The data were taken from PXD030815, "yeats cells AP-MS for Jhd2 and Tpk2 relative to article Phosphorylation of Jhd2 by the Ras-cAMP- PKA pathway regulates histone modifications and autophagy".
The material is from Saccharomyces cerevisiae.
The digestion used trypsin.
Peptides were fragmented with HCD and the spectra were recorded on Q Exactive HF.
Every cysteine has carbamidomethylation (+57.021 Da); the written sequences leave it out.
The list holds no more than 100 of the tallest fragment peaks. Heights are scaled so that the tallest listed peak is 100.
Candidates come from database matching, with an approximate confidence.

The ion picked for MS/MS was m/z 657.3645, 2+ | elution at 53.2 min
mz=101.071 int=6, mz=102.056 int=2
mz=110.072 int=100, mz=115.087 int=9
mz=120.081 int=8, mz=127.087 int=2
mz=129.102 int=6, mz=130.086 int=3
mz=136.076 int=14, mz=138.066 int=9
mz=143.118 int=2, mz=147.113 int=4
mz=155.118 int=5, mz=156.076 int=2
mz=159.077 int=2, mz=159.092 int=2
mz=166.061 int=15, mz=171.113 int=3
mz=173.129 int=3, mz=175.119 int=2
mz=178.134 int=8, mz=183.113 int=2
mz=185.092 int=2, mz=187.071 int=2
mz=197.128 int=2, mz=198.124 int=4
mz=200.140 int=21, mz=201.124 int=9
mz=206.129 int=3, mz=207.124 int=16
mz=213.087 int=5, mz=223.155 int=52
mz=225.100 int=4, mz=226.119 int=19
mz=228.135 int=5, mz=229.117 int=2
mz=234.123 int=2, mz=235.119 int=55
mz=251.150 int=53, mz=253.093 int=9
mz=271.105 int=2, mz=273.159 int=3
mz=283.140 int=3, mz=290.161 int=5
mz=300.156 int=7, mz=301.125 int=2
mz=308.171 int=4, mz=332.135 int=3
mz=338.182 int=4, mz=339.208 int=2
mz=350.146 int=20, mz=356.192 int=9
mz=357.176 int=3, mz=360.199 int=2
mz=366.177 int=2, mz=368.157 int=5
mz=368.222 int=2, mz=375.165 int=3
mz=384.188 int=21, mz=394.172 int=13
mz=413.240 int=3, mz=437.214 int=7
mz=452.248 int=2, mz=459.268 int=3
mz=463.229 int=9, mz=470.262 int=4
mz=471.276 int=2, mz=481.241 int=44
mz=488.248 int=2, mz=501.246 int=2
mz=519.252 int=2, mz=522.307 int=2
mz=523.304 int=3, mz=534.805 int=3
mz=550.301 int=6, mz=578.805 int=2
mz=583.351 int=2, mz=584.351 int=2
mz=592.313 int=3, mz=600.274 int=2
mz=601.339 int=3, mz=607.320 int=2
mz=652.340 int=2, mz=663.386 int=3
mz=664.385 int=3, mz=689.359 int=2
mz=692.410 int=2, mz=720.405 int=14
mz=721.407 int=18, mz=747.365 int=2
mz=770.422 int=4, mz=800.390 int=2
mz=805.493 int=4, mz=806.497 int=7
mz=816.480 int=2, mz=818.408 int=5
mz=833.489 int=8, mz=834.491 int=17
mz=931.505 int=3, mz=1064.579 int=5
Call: HLGELLGIPHDL
ID confidence: high
Mods: none
Molecular formula: C60H96N16O17
Backbone bonds with an ion: 8 of 11
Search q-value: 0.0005
Specificity: one end was not made by the enzyme
Residues whose order the peaks leave open: H1-L2, H10-L12
Labelled peaks: y3 +HDL at 384.188 | y4 +P at 481.241 | b2 +HL at 251.150 | b3 +G at 308.171 | b4 +E at 437.214 | b5 +L at 550.301 | b6 +L at 663.386 | b7 +G at 720.405 | b8 +I at 833.489 | y2-H2O at 229.117 | y3-H2O at 366.177 | y4-H2O at 463.229 | b3-H2O at 290.161 | a2 at 223.155 | a5 at 522.307 | a7 at 692.410 | a8 at 805.493 | int(LG-CO) at 143.118 | int(GE-CO) at 159.077 | int(LG) at 171.113 | int(GE) at 187.071 | int(PH-CO) at 207.124 | int(HD-CO) at 225.100 | int(PH) at 235.119 | int(HD) at 253.093 | int(LGE) at 300.156 | int(PHD) at 350.146 | int(LGEL) at 413.240 | immonium E at 102.056 | immonium H at 110.072